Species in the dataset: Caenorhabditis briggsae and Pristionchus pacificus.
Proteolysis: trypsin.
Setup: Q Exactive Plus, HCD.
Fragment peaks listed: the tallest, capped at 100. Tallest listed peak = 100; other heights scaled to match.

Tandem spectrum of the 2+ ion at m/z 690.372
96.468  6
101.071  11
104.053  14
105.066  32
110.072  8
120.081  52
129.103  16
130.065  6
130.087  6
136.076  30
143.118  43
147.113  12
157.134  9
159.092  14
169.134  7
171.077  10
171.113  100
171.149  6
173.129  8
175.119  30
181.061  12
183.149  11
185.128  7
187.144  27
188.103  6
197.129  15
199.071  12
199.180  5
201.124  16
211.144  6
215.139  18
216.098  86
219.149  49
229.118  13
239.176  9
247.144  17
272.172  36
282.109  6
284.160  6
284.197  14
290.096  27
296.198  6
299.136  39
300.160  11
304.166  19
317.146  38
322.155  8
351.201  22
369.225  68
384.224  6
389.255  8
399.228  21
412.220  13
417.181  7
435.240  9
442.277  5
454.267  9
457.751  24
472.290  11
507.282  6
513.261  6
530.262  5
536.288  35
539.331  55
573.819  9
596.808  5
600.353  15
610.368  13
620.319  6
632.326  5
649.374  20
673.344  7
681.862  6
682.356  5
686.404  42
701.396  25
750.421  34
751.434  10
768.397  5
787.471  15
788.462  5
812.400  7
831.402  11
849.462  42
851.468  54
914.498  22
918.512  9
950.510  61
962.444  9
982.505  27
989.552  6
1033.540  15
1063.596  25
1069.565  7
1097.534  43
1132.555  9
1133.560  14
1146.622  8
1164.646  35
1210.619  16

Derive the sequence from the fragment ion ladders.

The precursor at m/z 690.372, charge 2+, has a neutral mass of 1378.729 Da.

y series (read from the C-terminus; start 19.018, water plus a proton):
y1 175.119: +156.101 = R
y2 272.172: +97.053 = P
y4 442.277: +170.105 = maybe A + V, or G + L/I; order not shown
y5 539.331: +97.054 = P
y6 686.404: +147.073 = F
y7 849.462: +163.058 = Y
y8 950.510: +101.048 = T
y9 1063.596: +113.086 = L/I
y10 1164.646: +101.050 = T
Gap between the last y ion and the whole peptide (MH+): 215.09 = maybe N + T, or Q + S; order not shown

From a start of one proton (1.007), the b ions read from the N-terminal end:
b2 216.098: +215.091 = maybe N + T, or Q + S; order not shown
b3 317.146: +101.048 = T

The steps fix [gap 215.091]TLTYFP[gap 170.105]PR, where a mass stands for residues that they leave open. L = Leu or Ile.

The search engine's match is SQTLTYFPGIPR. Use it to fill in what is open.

SQ weighs 215.091, for the gap of 215.091.
GI weighs 170.106, for the gap of 170.105.
Calculated mass 1378.725 Da; observed 1378.729 Da.

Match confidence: 0.99
Matched peaks: 216.098 -> b2, 950.510 -> y8, 539.331 -> y5, 120.081 -> imm F, 686.404 -> y6, 849.462 -> y7, 299.136 -> b3-H2O, 317.146 -> b3, 272.172 -> y2, 1164.646 -> y10, 136.076 -> imm Y, 175.119 -> y1, 1063.596 -> y9, 412.220 -> b4-H2O, 199.071 -> b2-NH3, 101.071 -> imm Q, 573.819 -> y10-H2O++, 1146.622 -> y10-H2O, 681.862 -> prec-NH3++, 188.103 -> a2, 442.277 -> y4